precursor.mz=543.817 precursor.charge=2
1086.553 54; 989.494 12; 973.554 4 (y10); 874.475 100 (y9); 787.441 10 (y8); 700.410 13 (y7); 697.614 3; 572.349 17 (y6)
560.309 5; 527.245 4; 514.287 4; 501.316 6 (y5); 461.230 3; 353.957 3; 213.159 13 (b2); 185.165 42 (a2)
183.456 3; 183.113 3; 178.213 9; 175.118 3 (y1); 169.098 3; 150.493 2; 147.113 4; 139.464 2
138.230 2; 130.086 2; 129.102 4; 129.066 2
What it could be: {"LVSSQAALAAR": "99%"}
PTMs: none; Intensity explained: 63%; Bond coverage: 7 of 10; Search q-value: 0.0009; Order not shown by the fragments: A7-A10

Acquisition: Species listed for the study: Spodoptera frugiperda and Trichoplusia ni. Experimental condition: strain: High Five; material: cells; extract: tryptic peptides, high pH reversed-phase prefractionated; method: MaxQuant Andromeda peak list, HCD FTMS. The enzyme used for digestion was trypsin. Multiply charged fragments may be listed at their singly charged m/z, since the data were charge-deconvoluted.